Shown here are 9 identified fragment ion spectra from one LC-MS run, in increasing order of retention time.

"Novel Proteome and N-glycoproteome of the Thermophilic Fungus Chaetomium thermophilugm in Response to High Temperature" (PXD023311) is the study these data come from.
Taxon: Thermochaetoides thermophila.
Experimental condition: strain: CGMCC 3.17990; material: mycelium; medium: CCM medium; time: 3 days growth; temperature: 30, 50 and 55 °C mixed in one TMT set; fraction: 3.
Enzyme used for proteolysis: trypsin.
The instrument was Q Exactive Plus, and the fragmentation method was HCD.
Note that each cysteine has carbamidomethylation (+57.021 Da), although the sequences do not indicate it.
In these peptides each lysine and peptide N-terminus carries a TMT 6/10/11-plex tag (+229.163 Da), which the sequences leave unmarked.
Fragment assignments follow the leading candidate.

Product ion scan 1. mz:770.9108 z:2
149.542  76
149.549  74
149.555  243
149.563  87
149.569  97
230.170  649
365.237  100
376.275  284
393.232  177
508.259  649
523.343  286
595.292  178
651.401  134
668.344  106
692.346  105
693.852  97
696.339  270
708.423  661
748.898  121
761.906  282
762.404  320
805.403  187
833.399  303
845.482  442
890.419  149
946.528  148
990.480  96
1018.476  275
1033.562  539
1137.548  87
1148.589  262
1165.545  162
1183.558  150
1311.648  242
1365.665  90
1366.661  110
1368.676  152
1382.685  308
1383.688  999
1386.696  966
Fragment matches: 376.275 -> y1 +K; 523.343 -> y2 +F; 651.401 -> y3 +Q; 708.423 -> y4 +G; 845.482 -> y5 +H; 946.528 -> y6 +T; 1033.562 -> y7 +S; 1148.589 -> y8 +D; 393.232 -> b1 +Y; 508.259 -> b2 +D; 595.292 -> b3 +S; 696.339 -> b4 +T; 833.399 -> b5 +H; 890.419 -> b6 +G; 1018.476 -> b7 +Q; 1165.545 -> b8 +F; 365.237 -> a1; 668.344 -> a4; 805.403 -> a5; 990.480 -> a7; 1137.548 -> a8; 761.906 -> precursor-H2O²⁺; 762.404 -> precursor-NH3²⁺; 230.170 -> whole tag
Call: YDSTHGQFK (99%)

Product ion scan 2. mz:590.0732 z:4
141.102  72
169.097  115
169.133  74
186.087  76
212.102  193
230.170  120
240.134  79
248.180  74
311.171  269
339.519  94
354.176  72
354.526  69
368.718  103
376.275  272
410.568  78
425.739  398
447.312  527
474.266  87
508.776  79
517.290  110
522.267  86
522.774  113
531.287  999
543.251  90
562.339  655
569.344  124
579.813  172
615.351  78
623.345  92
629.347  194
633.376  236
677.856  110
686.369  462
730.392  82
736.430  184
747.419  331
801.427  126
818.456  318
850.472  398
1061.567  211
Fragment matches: 376.275 -> y1 +K; 447.312 -> y2 +A; 562.339 -> y3 +D; 633.376 -> y4 +A; 747.419 -> y5 +N; 818.456 -> y6 +A; 623.345 -> b4; 736.430 -> b5 +I; 368.718 -> b5²⁺; 850.472 -> b6 +N; 425.739 -> b6²⁺; 474.266 -> b7²⁺ +P; 1061.567 -> b8 +N; 531.287 -> b8²⁺; 579.813 -> b9²⁺ +P; 629.347 -> b10²⁺ +V; 686.369 -> b11²⁺ +N; 730.392 -> y5-NH3; 801.427 -> y6-NH3; 522.774 -> b8-NH3²⁺; 677.856 -> b11-NH3²⁺; 141.102 -> int(PA-CO); 169.097 -> int(PA); 186.087 -> int(AN); 212.102 -> int(NP); 240.134 -> int(PAA); 311.171 -> int(NPV); 354.176 -> int(NPAA); 522.267 -> int(PNPVN); 230.170 -> whole tag
Call: AAHNINPNPVNPAANADAK (99%)

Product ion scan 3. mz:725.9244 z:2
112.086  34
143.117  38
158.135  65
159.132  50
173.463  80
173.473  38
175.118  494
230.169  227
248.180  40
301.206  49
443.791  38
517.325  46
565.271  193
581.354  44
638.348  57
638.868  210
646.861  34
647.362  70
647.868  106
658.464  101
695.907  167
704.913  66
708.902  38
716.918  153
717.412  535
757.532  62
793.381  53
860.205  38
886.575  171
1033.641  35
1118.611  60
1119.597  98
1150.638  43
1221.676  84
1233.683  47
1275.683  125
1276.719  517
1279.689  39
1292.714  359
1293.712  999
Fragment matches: 175.118 -> y1 +R; 565.271 -> y4 +FQD; 793.381 -> y6 +VE; 1150.638 -> y7 +K; 301.206 -> b1 +A; 658.464 -> b2 +K; 757.532 -> b3 +V; 886.575 -> b4 +E; 443.791 -> b4²⁺; 1033.641 -> b5 +F; 517.325 -> b5²⁺; 581.354 -> b6²⁺ +Q; 1276.719 -> b7 +D; 638.868 -> b7²⁺; 716.918 -> precursor-H2O²⁺; 717.412 -> precursor-NH3²⁺; 112.086 -> immonium R-NH3; 230.169 -> whole tag
Call: AKVEFQDR (99%)

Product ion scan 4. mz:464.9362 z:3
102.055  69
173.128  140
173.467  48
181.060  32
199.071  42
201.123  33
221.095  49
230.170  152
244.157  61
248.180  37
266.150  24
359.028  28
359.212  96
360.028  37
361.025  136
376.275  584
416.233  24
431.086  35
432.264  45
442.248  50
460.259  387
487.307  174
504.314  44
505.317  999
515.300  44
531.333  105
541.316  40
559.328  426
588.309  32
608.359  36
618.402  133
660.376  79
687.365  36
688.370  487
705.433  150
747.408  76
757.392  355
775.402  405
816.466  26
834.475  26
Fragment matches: 376.275 -> y1 +K; 505.317 -> y2 +E; 618.402 -> y3 +L; 705.433 -> y4 +S; 834.475 -> y5 +E; 359.212 -> b1 +E; 460.259 -> b2 +T; 559.328 -> b3 +V; 688.370 -> b4 +E; 775.402 -> b5 +S; 487.307 -> y2-H2O; 244.157 -> y2-H2O²⁺; 816.466 -> y5-H2O; 442.248 -> b2-H2O; 541.316 -> b3-H2O; 757.392 -> b5-H2O; 432.264 -> a2; 531.333 -> a3; 660.376 -> a4; 747.408 -> a5; 173.128 -> int(TV-CO); 201.123 -> int(TV); 102.055 -> immonium E; 230.170 -> whole tag
Call: ETVESLEK (99%)

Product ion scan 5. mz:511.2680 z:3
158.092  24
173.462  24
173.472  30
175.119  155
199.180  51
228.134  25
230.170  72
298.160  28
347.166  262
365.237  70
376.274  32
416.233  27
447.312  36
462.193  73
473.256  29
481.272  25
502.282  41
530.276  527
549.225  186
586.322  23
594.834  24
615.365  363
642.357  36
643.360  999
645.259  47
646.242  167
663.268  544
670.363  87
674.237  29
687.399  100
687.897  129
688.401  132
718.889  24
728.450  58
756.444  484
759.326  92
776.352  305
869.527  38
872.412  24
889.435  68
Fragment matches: 175.119 -> y1 +R; 347.166 -> y3 +GD; 462.193 -> y4 +D; 549.225 -> y5 +S; 663.268 -> y6 +N; 776.352 -> y7 +L; 889.435 -> y8 +L; 416.233 -> b2 +GE; 473.256 -> b3 +G; 530.276 -> b4 +G; 643.360 -> b5 +I; 756.444 -> b6 +L; 869.527 -> b7 +L; 158.092 -> y1-NH3; 645.259 -> y6-H2O; 646.242 -> y6-NH3; 759.326 -> y7-NH3; 872.412 -> y8-NH3; 502.282 -> a4; 615.365 -> a5; 728.450 -> a6; 228.134 -> int(LN); 230.170 -> whole tag
Call: GEGGILLNSDGDR (99%)

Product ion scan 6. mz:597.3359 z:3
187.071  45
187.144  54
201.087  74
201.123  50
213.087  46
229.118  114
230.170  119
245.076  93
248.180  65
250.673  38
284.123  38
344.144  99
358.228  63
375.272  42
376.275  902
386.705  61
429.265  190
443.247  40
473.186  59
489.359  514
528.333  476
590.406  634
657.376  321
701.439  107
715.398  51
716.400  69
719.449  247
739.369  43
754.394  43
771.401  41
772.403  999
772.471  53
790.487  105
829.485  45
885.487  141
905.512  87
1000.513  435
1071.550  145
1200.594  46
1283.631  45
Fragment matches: 376.275 -> y1 +K; 489.359 -> y2 +I; 590.406 -> y3 +T; 719.449 -> y4 +E; 790.487 -> y5 +A; 905.512 -> y6 +D; 358.228 -> b1 +Q; 429.265 -> b2 +A; 528.333 -> b3 +V; 657.376 -> b4 +E; 772.403 -> b5 +D; 885.487 -> b6 +L; 1000.513 -> b7 +D; 1071.550 -> b8 +A; 1200.594 -> b9 +E; 701.439 -> y4-H2O; 772.471 -> y5-H2O; 754.394 -> b5-H2O; 1283.631 -> b10-H2O; 187.071 -> int(DA); 201.087 -> int(AE); 201.123 -> int(VE-CO); 229.118 -> int(VE); 245.076 -> int(ED); 344.144 -> int(VED); 473.186 -> int(EDLD); 230.170 -> whole tag
Call: QAVEDLDAETIK (99%)

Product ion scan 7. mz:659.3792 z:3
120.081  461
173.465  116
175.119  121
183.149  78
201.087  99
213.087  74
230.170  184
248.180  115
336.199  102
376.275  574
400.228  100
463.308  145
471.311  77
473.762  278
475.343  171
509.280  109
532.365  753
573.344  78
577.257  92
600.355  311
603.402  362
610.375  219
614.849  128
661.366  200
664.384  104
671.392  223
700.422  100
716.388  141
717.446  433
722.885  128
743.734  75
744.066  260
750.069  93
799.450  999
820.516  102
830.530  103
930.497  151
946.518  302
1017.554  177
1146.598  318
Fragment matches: 376.275 -> y1 +K; 475.343 -> y2 +V; 532.365 -> y3 +G; 603.402 -> y4 +A; 717.446 -> y5 +N; 830.530 -> y6 +L; 471.311 -> b2 +QL; 600.355 -> b3 +E; 671.392 -> b4 +A; 799.450 -> b5 +Q; 946.518 -> b6 +F; 1017.554 -> b7 +A; 1146.598 -> b8 +E; 700.422 -> y5-NH3; 201.087 -> int(EA); 120.081 -> immonium F; 230.170 -> whole tag
Call: QLEAQFAELNAGVK (99%)

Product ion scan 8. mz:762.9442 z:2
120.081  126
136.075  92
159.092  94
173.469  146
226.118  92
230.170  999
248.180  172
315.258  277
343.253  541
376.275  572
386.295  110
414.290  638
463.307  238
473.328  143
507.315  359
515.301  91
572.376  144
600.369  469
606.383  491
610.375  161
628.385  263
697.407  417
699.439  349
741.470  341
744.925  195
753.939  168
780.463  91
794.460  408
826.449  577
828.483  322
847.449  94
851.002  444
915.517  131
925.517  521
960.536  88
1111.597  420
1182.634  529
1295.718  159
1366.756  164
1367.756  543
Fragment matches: 376.275 -> y1 +K; 463.307 -> y2 +S; 610.375 -> y3 +F; 697.407 -> y4 +S; 826.449 -> y5 +E; 925.517 -> y6 +V; 1111.597 -> y7 +W; 1182.634 -> y8 +A; 343.253 -> b1 +L; 414.290 -> b2 +A; 600.369 -> b3 +W; 699.439 -> b4 +V; 828.483 -> b5 +E; 915.517 -> b6 +S; 315.258 -> a1; 386.295 -> a2; 572.376 -> a3; 753.939 -> precursor-H2O²⁺; 120.081 -> immonium F; 159.092 -> immonium W; 230.170 -> whole tag
Call: LAWVESFSK (99%)

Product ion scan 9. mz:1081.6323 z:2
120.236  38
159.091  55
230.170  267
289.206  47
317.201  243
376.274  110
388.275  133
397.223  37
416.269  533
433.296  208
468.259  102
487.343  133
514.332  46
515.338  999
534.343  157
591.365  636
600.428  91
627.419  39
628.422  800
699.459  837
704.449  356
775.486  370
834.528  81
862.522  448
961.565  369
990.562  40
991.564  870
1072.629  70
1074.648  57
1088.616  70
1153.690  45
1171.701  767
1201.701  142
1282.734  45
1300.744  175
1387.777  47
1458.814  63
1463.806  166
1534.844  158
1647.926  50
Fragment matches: 376.274 -> y1 +K; 433.296 -> y2 +G; 534.343 -> y3 +T; 591.365 -> y4 +G; 704.449 -> y5 +I; 775.486 -> y6 +A; 961.565 -> y7 +W; 1074.648 -> y8 +I; 1171.701 -> y9 +P; 1300.744 -> y10 +E; 1463.806 -> y11 +Y; 1534.844 -> y12 +A; 1647.926 -> y13 +I; 317.201 -> b1 +S; 416.269 -> b2 +V; 515.338 -> b3 +V; 628.422 -> b4 +I; 699.459 -> b5 +A; 862.522 -> b6 +Y; 991.564 -> b7 +E; 1088.616 -> b8 +P; 1201.701 -> b9 +I; 1387.777 -> b10 +W; 1458.814 -> b11 +A; 1153.690 -> y9-H2O; 1282.734 -> y10-H2O; 289.206 -> a1; 388.275 -> a2; 487.343 -> a3; 600.428 -> a4; 834.528 -> a6; 1072.629 -> precursor-H2O²⁺; 397.223 -> int(PIW); 468.259 -> int(PIWA); 159.091 -> immonium W; 230.170 -> whole tag
Call: SVVIAYEPIWAIGTGK (99%)